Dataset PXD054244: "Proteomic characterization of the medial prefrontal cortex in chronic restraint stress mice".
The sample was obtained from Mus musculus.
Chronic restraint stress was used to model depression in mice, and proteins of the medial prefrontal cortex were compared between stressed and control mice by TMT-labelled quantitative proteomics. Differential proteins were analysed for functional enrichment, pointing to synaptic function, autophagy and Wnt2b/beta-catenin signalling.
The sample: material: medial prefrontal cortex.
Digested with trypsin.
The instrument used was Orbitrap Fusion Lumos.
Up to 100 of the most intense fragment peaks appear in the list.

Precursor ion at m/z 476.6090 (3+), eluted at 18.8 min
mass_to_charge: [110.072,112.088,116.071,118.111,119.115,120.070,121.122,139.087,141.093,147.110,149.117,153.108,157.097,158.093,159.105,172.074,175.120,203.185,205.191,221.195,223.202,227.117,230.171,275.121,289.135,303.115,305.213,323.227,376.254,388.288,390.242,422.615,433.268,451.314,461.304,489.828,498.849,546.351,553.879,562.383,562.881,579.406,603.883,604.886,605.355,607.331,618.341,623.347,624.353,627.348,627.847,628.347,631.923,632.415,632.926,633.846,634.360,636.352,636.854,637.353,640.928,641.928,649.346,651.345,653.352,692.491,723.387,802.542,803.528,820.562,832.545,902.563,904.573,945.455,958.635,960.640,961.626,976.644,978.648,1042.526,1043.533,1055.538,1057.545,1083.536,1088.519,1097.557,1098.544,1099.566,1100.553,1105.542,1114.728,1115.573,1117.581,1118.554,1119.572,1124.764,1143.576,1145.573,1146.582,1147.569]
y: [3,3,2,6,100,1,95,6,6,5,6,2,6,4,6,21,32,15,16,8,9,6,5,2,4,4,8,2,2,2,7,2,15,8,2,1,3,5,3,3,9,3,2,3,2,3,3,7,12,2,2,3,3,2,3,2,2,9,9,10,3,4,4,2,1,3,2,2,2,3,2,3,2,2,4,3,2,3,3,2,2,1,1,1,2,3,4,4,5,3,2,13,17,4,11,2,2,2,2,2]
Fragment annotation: 175.120 is y1+ +R; 390.242 is y4++ +GK[TMTpro]D; 376.254 is b1+ +[TMTpro]-A; 433.268 is b2+ +G; 649.346 is b4+ +TD; 627.348 is b7++ +GK[TMTpro]D; 158.093 is y1-NH3+; 618.341 is b7-H2O++; 112.088 is immonium R-NH3; 305.213 is tag ion; 627.847 is b7++ 13C
Proposed peptide: [TMTpro]-AGTDGK[TMTpro]DR, leaning
Precursor neutral mass: 1426.805 Da